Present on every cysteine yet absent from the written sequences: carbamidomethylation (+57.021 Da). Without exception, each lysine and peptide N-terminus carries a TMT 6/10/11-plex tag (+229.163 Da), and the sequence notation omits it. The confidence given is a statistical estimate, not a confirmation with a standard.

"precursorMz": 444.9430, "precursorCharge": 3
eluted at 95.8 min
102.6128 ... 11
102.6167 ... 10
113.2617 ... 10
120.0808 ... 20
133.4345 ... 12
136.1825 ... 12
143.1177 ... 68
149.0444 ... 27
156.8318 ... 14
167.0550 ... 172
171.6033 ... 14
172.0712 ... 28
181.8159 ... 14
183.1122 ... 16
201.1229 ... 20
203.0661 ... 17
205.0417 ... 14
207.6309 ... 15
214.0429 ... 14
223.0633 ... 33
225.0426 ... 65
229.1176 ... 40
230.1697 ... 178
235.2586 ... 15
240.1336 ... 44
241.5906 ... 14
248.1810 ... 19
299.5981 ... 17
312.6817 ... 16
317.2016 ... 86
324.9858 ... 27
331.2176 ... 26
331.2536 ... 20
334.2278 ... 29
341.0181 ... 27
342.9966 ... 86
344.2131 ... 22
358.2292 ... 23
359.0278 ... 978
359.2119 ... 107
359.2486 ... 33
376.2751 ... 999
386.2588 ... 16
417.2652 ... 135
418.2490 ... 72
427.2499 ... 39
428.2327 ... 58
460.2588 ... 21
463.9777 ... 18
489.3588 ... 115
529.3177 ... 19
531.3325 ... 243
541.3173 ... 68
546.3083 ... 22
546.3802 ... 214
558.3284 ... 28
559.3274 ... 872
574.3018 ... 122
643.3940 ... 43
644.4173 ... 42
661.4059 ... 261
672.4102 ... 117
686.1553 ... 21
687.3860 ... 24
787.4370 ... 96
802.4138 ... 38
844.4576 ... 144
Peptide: ESILDGLK, possible / ESLIDGIK, possible
Precursor neutral mass: 1331.807 Da
Interpreted peaks (first sequence):
183.1122 SI-H2O internal
201.1229 SI internal
229.1176 LD internal
230.1697 whole tag
331.2176 a1
359.2119 b1
359.2486 y1-NH3
376.2751 y1
418.2490 a2
428.2327 b2-H2O
489.3588 y2
531.3325 a3
541.3173 b3-H2O
546.3802 y3
559.3274 b3
643.3940 y4-H2O
644.4173 a4
661.4059 y4
672.4102 b4
787.4370 b5
844.4576 b6

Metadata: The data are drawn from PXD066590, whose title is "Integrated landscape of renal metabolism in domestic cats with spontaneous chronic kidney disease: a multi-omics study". Sample from Felis catus. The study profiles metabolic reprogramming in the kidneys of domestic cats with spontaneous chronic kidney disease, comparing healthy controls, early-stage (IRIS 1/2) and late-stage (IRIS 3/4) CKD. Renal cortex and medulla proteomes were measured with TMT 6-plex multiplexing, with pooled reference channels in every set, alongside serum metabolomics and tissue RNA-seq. Sample details: material: kidney medulla. Digested with trypsin. Source instrument: Orbitrap Fusion Lumos.